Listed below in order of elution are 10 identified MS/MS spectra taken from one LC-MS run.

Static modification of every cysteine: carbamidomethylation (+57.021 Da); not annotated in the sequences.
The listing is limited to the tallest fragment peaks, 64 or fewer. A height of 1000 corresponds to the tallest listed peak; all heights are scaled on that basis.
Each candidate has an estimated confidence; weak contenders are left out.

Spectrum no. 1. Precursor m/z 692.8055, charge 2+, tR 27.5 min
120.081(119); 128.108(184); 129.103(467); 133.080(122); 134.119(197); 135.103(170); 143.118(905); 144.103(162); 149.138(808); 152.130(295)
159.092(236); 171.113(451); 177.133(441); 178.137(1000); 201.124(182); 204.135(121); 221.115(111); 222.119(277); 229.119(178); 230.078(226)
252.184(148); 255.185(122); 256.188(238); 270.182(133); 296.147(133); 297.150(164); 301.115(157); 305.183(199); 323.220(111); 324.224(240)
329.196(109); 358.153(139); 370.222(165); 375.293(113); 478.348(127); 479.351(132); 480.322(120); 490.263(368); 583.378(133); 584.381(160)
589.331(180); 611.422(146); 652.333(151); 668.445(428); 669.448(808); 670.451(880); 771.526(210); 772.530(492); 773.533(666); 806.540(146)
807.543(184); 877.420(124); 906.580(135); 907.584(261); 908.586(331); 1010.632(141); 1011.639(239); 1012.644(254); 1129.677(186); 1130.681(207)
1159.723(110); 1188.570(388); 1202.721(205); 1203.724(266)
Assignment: NDADAM(ox)VFQTEK
Assignment confidence: good, 90%
Modifications: oxidation on M6
Formula: C57H89N15O23S
Theoretical neutral mass: 1383.5976 Da
Fragment annotation:
immonium F: 120.08
y1-H2O: 129.10
b2: 230.08
b3: 301.12
y5: 652.33
Likely also present: AVVENGWKPVDCQVGQTGK (3+, m/z 691.35): b2 171.11, y2 204.14, b3 270.18, y3 305.18, y5 490.26, y6 589.33, y8 877.42, y11 1188.57

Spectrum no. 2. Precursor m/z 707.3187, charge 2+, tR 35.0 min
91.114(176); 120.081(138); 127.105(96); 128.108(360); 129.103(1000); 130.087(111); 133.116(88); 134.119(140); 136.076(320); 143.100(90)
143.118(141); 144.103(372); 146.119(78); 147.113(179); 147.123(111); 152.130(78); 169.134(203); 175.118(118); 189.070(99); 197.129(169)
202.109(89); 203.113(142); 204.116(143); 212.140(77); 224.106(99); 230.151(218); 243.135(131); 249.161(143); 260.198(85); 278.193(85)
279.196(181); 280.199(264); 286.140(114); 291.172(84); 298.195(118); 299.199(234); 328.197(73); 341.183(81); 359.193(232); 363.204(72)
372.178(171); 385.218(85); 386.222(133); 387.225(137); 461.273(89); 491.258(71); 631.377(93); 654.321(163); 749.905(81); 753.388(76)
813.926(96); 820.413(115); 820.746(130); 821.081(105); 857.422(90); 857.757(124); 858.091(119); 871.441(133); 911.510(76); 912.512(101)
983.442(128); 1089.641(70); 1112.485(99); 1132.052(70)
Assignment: MGLEDDVYTGASR
Assignment confidence: good, 90%
Modifications: none
Formula: C58H92N16O23S
Theoretical neutral mass: 1412.6242 Da
Fragment annotation:
immonium Y: 136.08
y1: 175.12
b2: 189.07
y5: 491.26
y6: 654.32
y7: 753.39
y9: 983.44
y10: 1112.49

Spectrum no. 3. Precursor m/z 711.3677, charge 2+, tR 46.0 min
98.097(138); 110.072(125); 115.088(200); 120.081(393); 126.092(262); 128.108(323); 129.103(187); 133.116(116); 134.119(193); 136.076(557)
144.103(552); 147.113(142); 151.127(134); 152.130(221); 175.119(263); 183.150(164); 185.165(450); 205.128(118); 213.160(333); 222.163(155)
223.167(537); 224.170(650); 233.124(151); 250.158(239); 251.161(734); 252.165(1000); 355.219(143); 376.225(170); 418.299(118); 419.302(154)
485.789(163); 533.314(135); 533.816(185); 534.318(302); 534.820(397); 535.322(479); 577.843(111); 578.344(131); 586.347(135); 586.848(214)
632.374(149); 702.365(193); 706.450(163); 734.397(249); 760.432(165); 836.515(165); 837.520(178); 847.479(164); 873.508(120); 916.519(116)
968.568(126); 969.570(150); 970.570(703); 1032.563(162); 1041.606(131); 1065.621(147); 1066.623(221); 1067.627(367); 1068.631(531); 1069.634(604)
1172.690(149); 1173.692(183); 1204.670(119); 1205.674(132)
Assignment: QNFGQINNAFIR
Assignment confidence: good, 90%
Modifications: none
Formula: C63H96N20O18
Theoretical neutral mass: 1420.7211 Da
Fragment annotation:
immonium F: 120.08
y1: 175.12
precursor-H2O^2+: 702.37
y6: 734.40
y7: 847.48
y9: 1032.56

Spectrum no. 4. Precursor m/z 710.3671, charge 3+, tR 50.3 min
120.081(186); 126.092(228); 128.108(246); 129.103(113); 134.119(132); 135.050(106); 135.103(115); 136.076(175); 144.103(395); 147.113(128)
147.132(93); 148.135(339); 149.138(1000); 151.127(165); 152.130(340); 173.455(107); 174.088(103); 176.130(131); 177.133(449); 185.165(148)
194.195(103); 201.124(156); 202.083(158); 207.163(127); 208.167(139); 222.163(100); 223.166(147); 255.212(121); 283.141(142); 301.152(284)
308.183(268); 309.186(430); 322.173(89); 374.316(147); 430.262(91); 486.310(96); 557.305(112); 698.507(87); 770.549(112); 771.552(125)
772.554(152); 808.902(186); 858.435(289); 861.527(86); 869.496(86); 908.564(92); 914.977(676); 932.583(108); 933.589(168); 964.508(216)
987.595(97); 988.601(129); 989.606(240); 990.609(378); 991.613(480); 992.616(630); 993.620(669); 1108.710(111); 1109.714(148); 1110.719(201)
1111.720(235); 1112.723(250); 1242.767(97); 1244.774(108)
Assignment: NSVLVLRPADAEETTEAWK
Assignment confidence: good, 90%
Modifications: none
Formula: C93H149N25O32
Theoretical neutral mass: 2128.0800 Da
Fragment annotation:
y1-H2O: 129.10
y1: 147.11
a2: 174.09
b2: 202.08
b3-H2O: 283.14
b3: 301.15
y14^2+: 808.90
y15^2+: 858.44
b8-H2O: 861.53
y16^2+: 914.98
y17^2+: 964.51

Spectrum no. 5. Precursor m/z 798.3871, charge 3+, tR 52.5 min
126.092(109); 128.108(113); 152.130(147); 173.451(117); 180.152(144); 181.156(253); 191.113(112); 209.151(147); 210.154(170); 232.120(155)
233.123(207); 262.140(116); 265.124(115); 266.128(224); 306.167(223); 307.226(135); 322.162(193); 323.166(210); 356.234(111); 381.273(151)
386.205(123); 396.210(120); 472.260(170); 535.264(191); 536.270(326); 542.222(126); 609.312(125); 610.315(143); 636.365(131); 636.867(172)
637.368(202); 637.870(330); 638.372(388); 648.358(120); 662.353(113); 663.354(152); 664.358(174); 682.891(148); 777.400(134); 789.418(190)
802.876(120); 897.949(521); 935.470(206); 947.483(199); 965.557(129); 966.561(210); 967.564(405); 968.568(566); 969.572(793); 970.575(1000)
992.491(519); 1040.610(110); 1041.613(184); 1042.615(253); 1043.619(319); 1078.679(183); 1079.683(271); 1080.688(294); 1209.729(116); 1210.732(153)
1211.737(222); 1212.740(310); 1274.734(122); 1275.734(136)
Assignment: IGAFGLTEPNAGSDAGGTETTALDK
Assignment confidence: good, 90%
Modifications: none
Formula: C101H161N27O40
Theoretical neutral mass: 2392.1394 Da
Fragment annotation:
y2: 262.14
y6: 648.36
y7: 777.40
b8: 789.42
y17^2+: 802.88
y9: 935.47
y10: 992.49

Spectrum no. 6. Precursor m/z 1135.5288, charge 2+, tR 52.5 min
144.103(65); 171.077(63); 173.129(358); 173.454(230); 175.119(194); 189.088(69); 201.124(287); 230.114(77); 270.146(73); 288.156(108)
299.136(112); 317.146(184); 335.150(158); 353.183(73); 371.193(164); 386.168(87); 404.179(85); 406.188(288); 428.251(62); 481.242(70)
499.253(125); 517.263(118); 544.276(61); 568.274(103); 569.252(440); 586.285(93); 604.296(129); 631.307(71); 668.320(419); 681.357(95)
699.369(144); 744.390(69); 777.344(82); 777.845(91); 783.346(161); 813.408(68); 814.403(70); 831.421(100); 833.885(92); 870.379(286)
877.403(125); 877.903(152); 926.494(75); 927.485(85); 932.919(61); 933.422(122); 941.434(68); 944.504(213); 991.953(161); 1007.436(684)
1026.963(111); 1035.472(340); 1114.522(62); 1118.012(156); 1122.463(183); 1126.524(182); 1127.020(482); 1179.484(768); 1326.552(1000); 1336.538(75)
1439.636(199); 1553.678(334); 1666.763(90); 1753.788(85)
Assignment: TVSTQSLNIFGDHSDVYACR
Assignment confidence: firm, 99%
Modifications: only the fixed ones
Formula: C96H148N28O34S
Theoretical neutral mass: 2269.0433 Da
Fragment annotation:
int. ST-H2O: 171.08
a2: 173.13
y1: 175.12
int. ST: 189.09
b2: 201.12
int. TQ: 230.11
b3-H2O: 270.15
b3: 288.16
int. STQ-H2O: 299.14
int. STQ: 317.15
y2: 335.15
b4-H2O: 371.19
int. STQS: 404.18
y3: 406.19
int. SLNI: 428.25
b5-H2O: 499.25
b5: 517.26
y4: 569.25
b6-H2O: 586.29
b6: 604.30
y5: 668.32
b7-H2O: 699.37
y13^2+: 777.34
y13^2+ M+1: 777.85
y6: 783.35
b8-H2O: 813.41
b8-NH3: 814.40
b8: 831.42
y14^2+: 833.89
y7: 870.38
y15^2+: 877.40
y15^2+ M+1: 877.90
b9-H2O: 926.49
b9-NH3: 927.49
y16-NH3^2+: 932.92
y16-NH3^2+ M+1: 933.42
y16^2+: 941.43
b9: 944.50
y17^2+: 991.95
y8: 1007.44
y18-NH3^2+: 1026.96
y18^2+: 1035.47
y9: 1122.46
precursor-H2O^2+: 1126.52
precursor-NH3^2+: 1127.02
y10: 1179.48
y11: 1326.55
y12: 1439.64
y13: 1553.68
y14: 1666.76
y15: 1753.79

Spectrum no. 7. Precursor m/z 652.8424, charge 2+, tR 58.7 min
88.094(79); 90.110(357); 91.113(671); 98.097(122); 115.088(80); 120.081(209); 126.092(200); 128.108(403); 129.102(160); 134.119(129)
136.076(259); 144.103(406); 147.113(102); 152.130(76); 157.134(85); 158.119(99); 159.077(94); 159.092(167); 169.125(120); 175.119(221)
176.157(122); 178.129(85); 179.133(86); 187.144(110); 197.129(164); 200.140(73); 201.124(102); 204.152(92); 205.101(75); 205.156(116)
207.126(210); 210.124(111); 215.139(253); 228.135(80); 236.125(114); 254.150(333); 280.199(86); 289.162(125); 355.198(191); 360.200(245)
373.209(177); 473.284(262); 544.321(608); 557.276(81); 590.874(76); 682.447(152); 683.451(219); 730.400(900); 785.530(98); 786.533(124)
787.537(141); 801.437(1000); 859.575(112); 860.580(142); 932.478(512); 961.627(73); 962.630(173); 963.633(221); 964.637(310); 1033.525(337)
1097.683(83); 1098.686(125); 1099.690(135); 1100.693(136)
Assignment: GTLTMAWAIANR
Assignment confidence: firm, 99%
Modifications: none
Formula: C57H93N17O16S
Theoretical neutral mass: 1303.6707 Da
Fragment annotation:
b2: 159.08
immonium W: 159.09
y1: 175.12
int. TL-CO: 187.14
int. TL-H2O: 197.13
int. TL: 215.14
b3-H2O: 254.15
y2: 289.16
b4-H2O: 355.20
y3: 360.20
b4: 373.21
y4: 473.28
y5: 544.32
b6-H2O: 557.28
y6: 730.40
y7: 801.44
y8: 932.48
y9: 1033.53

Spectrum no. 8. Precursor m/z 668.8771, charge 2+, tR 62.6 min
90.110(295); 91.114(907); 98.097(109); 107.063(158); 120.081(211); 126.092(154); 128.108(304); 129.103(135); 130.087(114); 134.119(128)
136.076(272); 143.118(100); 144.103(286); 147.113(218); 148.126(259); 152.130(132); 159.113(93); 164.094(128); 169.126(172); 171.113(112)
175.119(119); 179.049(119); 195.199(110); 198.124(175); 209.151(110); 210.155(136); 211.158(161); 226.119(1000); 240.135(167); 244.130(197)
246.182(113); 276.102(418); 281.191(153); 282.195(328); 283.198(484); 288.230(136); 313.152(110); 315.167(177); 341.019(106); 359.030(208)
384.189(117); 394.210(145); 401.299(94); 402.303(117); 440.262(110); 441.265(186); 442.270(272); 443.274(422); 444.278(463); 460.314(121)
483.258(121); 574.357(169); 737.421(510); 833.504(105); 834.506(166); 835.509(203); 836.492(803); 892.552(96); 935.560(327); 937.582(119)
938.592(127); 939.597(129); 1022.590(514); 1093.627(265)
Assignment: GSVASVVYNTLVK
Assignment confidence: firm, 99%
Modifications: none
Formula: C60H101N15O19
Theoretical neutral mass: 1335.7398 Da
Fragment annotation:
y1-H2O: 129.10
y1-NH3: 130.09
immonium Y: 136.08
y1: 147.11
b3-H2O: 226.12
b3: 244.13
y2: 246.18
b4: 315.17
b5-H2O: 384.19
y4: 460.31
b6-H2O: 483.26
y5: 574.36
y6: 737.42
y7: 836.49
y8: 935.56
y9: 1022.59
y10: 1093.63

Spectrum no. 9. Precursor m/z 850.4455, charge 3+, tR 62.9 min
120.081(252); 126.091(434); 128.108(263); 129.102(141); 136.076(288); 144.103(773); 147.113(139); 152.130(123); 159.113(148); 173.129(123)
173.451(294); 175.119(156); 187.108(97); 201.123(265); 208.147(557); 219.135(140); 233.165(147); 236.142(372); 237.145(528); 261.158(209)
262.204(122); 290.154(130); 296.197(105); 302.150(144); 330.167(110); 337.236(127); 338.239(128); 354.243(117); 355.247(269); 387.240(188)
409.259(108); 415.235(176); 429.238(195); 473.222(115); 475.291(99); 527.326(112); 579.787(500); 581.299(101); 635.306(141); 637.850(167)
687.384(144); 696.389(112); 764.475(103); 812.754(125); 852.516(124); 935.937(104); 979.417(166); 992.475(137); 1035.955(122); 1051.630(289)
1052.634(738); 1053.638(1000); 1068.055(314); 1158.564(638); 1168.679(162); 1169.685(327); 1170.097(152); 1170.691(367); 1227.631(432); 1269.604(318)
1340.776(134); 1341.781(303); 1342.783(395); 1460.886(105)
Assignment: LPGFPIVLHGSSSVPQDEVDTINK
Assignment confidence: good, 90%
Modifications: none
Formula: C114H181N29O37
Theoretical neutral mass: 2548.3173 Da
Fragment annotation:
immonium F: 120.08
y1-H2O: 129.10
y1: 147.11
y2: 261.16
a4: 387.24
b4: 415.24
y4: 475.29
y10^2+: 579.79
b13-H2O^2+: 637.85
b14-H2O^2+: 687.38
b14^2+: 696.39
y23^3+: 812.75
y20^2+: 1068.06
y10: 1158.56
y22^2+: 1170.10

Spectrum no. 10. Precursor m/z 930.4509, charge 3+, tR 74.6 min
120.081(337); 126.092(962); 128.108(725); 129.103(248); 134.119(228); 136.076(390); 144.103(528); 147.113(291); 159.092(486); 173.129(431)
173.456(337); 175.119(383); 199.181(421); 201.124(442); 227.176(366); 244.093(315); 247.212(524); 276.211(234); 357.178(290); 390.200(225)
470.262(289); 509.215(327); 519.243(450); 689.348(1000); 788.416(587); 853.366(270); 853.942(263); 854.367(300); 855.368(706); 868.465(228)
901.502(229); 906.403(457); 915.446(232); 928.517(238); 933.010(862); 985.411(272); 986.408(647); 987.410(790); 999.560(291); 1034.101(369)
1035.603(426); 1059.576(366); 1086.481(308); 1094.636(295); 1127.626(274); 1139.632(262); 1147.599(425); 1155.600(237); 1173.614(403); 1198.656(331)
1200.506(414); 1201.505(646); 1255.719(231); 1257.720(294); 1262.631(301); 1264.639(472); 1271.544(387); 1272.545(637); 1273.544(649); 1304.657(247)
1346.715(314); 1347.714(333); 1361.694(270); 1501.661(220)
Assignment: TVTDGEAAGIVNGNWMNGTLVGIEDQK
Assignment confidence: good, 90%
Modifications: none
Formula: C118H189N33O43S
Theoretical neutral mass: 2788.3338 Da
Fragment annotation:
y1-H2O: 129.10
y1: 147.11
immonium W: 159.09
a2: 173.13
b2: 201.12
y3: 390.20
y4: 519.24
y6: 689.35
y7: 788.42
y8: 901.50
b10: 915.45
y10: 1059.58
y11-H2O: 1155.60
y11: 1173.61
y12: 1304.66

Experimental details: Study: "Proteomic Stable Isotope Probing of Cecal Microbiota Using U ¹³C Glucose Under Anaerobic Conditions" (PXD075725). Proteins extracted from anaerobic cultures, FASP trypsin digestion (30 kDa filters), desalted; 1 µg peptides on XSelect CSH C18 nanoLC, 90 min gradient, Orbitrap Fusion DDA, HCD MS2 at 30,000 resolution, 5 m/z isolation window. Conditions of this sample: organism: mouse cecal microbiota; treatment: 100% U-13C glucose labelling; medium: deoxygenated M9 medium with 0.3 g/L sodium thioglycolate; setting: anaerobic incubation. Protein digestion was performed with trypsin. Mass spectrometer: Orbitrap Fusion Lumos. Fragmentation method: HCD.